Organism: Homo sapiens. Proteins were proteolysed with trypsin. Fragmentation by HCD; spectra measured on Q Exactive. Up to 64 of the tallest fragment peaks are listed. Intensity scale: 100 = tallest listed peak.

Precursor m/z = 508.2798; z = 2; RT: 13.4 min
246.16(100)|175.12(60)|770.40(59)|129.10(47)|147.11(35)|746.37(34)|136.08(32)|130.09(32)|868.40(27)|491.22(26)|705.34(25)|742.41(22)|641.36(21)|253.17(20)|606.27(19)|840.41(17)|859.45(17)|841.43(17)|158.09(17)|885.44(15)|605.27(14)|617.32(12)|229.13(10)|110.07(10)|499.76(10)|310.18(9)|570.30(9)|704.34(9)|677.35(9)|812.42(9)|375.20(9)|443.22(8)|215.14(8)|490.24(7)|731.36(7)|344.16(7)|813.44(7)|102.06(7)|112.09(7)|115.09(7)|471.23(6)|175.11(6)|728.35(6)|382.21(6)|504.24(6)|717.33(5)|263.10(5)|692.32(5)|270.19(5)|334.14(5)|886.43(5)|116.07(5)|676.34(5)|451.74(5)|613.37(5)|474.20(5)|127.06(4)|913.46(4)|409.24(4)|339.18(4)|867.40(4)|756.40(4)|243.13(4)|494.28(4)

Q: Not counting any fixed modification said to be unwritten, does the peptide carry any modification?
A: No, nothing to report.

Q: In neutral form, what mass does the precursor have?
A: Neutral mass: 1014.545 Da; formula: (m/z − 1.00728) × 2.

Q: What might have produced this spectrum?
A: LRELEEAR
Confidence: very high, 99%

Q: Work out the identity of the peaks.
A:
ion	m/z
y2	246.16
y1	175.12
b6	770.40
y6	746.37
a6	742.41
b5	641.36
b2-NH3	253.17
b7	841.43
y1-NH3	158.09
y7-NH3	885.44
y5	617.32
y2-NH3	229.13
precursor-NH3++	499.76
y3	375.20
y7-NH3++	443.22
internal-EL-CO	215.14
a7	813.44
imm. E	102.06
imm. R-NH3	112.09
y6-H2O	728.35
b3-NH3	382.21
y4	504.24
b2	270.19
y7++	451.74
a5	613.37
internal-EL	243.13

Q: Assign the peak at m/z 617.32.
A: Assignment for m/z 617.32: y5, i.e. the last 5 residues (LEEAR), charge 1+.

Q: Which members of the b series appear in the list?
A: b2, b5, b6 and b7.

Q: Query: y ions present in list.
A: y1, y2, y3, y4, y5, y6 and y7.